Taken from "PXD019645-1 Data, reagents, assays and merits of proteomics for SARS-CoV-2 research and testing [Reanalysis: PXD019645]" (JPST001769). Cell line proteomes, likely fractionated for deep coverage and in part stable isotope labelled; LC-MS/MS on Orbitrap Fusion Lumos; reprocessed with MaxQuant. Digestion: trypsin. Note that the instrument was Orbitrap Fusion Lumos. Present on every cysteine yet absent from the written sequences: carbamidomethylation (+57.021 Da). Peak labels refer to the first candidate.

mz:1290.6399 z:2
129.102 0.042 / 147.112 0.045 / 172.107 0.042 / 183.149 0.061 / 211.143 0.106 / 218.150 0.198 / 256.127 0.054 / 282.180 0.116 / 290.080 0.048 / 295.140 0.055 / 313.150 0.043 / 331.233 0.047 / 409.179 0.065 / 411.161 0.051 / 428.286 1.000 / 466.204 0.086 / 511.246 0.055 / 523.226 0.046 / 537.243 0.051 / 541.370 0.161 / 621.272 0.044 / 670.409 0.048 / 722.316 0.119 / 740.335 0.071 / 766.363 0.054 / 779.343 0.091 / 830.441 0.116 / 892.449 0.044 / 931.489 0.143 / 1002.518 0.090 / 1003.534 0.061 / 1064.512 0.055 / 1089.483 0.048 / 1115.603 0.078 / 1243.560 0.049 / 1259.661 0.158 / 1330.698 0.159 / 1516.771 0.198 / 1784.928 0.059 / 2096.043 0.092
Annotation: {"y1 +K": 147.112, "y2 +A": 218.150, "y3 +L": 331.233, "y4 +P": 428.286, "y5 +L": 541.370, "y6 +E": 670.409, "y7 +C": 830.441, "y8 +T": 931.489, "y9 +A": 1002.518, "y10 +L": 1115.603, "y12 +GS": 1259.661, "y13 +A": 1330.698, "y15 +GE": 1516.771, "y22": 2096.043, "b10": 740.335, "b14": 1064.512, "y1-H2O": 129.102, "b6-NH3": 411.161, "b9-H2O": 621.272, "b10-H2O": 722.316, "b11-H2O": 779.343, "LP-CO internal": 183.149, "LP internal": 211.143, "PGT internal": 256.127, "PLA internal": 282.180, "CE internal": 290.080, "GPGT internal": 313.150}
Proposed sequence: GQAGGGGPGTGPGLGEAGSLATCELPLAK - 99%
Mods: only the fixed ones
Formula: C108H178N32O39S
Monoisotopic mass: 2579.2650 Da
Bonds covered: 15 of 28
Neutral mass: 2579.265 Da
Order not fixed by the main ion series: G1-G7, P8-T10, G11-L14, G15-E16, G18-S19